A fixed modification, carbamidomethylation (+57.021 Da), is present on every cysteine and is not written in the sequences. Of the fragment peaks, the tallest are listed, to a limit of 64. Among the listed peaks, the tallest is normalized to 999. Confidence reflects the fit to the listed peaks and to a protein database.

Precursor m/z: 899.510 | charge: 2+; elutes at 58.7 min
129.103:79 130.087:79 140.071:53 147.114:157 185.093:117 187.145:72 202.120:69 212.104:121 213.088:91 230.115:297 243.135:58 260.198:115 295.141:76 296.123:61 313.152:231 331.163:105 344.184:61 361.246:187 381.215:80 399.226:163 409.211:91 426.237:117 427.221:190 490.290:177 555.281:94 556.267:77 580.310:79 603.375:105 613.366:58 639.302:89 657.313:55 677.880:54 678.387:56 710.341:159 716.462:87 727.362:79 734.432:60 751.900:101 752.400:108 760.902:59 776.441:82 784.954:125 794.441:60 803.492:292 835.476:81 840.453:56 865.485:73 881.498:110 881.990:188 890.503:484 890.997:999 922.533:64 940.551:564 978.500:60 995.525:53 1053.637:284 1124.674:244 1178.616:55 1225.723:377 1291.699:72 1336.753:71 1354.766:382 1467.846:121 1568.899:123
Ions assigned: 147.114 = y1+ +K; 260.198 = y2+ +L; 361.246 = y3+ +T; 490.290 = y4+ +E; 603.375 = y5+ +I; 716.462 = y6+ +L; 803.492 = y7+ +S; 940.551 = y8+ +H; 1053.637 = y9+ +I; 1124.674 = y10+ +A; 1225.723 = y11+ +T; 613.366 = y11++; 1354.766 = y12+ +E; 677.880 = y12++; 1467.846 = y13+ +I; 734.432 = y13++; 1568.899 = y14+ +T; 784.954 = y14++; 835.476 = y15++ +T; 230.115 = b2+ +QT; 331.163 = b3+ +T; 995.525 = b9+; 129.103 = y1-H2O+; 130.087 = y1-NH3+; 922.533 = y8-H2O+; 1336.753 = y12-H2O+; 776.441 = y14-NH3++; 212.104 = b2-H2O+; 213.088 = b2-NH3+; 313.152 = b3-H2O+; 426.237 = b4-H2O+; 427.221 = b4-NH3+; 555.281 = b5-H2O+; 556.267 = b5-NH3+; 657.313 = b6-NH3+; 727.362 = b7-H2O+; 840.453 = b8-H2O+; 978.500 = b9-NH3+; 1178.616 = b11-NH3+; 1291.699 = b12-NH3+; 760.902 = b14-H2O++; 202.120 = a2+; 890.503 = p-H2O++; 890.997 = p-NH3++; 243.135 = int IE; 344.184 = int TIE; 678.387 = y12++ 13C
ID: QTTIETAIHSLIETLK (confident, 99%)
Chemical formula: C79H136N20O27 | Share of listed intensity explained: 82% | Organism: Homo sapiens | Order not shown by the fragments: none

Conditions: Species: Homo sapiens. These are HCD spectra.